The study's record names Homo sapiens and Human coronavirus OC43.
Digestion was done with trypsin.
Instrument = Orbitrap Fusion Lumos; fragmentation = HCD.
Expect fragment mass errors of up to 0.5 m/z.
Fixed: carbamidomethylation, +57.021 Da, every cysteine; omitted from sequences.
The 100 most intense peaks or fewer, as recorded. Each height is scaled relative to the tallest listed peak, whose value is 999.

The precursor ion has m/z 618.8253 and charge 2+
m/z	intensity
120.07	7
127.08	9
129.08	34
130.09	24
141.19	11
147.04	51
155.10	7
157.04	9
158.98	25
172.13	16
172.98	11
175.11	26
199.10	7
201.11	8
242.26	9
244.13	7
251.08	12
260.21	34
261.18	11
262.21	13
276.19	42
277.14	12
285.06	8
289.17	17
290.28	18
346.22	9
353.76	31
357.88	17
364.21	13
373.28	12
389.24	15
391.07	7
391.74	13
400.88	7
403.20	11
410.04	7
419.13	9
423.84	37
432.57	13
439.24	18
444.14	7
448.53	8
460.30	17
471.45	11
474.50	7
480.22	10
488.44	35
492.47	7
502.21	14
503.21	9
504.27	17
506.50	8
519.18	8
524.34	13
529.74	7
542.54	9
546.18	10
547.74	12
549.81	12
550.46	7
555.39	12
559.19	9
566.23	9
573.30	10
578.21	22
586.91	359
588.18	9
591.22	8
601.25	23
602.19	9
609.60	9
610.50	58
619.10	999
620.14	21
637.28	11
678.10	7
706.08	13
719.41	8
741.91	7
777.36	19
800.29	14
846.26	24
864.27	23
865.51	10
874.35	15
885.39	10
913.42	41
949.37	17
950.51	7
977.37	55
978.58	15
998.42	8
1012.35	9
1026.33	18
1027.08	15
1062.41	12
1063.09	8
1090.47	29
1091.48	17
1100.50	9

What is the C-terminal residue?
Lysine (K).

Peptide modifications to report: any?
Yes, it is modified: oxidation on M6.

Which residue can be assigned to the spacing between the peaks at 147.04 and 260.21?
The spacing of 113.17 matches leucine or isoleucine (L/I), whose residue mass is 113.08.

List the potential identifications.
RAAEMM[Oxidation]ASLLK
Estimated confidence: 85%
Lower-ranked matches: RAAEM[Oxidation]MASLLK - 10%
Positional isomers that this scan does not fully resolve.

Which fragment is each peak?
{"147.04": "y1 +K", "260.21": "y2 +L", "373.28": "y3 +L", "460.30": "y4 +S", "559.19": "b5", "353.76": "b6++ +M[Oxidation]", "777.36": "b7 +A", "864.27": "b8 +S", "977.37": "b9 +L", "1090.47": "b10 +L", "846.26": "b8-H2O", "423.84": "b8-H2O++", "1091.48": "b10 13C"}

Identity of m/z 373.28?
The peak at m/z 373.28 belongs to y3, i.e. the last 3 residues (LLK), charge 1+.

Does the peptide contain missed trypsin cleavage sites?
1 left uncut: after R1.

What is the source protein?
Kinesin-1 heavy chain (KIF5B, P33176, Homo sapiens), residues 550 to 560.